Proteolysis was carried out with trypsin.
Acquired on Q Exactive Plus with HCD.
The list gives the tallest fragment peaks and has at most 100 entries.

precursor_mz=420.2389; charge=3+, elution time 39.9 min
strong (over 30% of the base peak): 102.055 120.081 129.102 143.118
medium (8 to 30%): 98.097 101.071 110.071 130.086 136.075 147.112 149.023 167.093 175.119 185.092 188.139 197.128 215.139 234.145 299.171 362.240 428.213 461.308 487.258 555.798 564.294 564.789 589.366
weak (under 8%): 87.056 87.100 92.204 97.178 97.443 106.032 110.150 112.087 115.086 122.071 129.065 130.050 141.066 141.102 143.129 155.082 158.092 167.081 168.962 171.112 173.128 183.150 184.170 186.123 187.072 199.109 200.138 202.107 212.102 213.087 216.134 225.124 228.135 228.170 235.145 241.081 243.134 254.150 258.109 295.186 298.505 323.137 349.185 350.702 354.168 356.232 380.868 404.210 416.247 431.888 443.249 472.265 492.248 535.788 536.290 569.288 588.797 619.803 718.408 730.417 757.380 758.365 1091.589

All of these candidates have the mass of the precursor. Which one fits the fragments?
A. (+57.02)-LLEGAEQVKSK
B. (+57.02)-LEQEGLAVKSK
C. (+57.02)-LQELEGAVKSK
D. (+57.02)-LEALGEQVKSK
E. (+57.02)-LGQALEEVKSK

It is C, (+57.02)-LQELEGAVKSK. b and y ions matched in the spectrum: 8 for A, 7 for B, 11 for C, 8 for D and 6 for E.

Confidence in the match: 0.90
Annotation: 101.071 -> immonium Q, 102.055 -> immonium E, 129.102 -> y1-H2O, 130.086 -> y1-NH3, 143.118 -> a1, 147.112 -> y1, 171.112 -> b1, 216.134 -> y2-H2O, 228.135 -> internal GAV, 234.145 -> y2, 258.109 -> internal EGA, 295.186 -> y6²⁺, 299.171 -> b2, 350.702 -> y7-H2O²⁺, 362.240 -> y3, 416.247 -> y8²⁺, 428.213 -> b3, 461.308 -> y4, 536.290 -> y10-NH3²⁺, 589.366 -> y6, 718.408 -> y7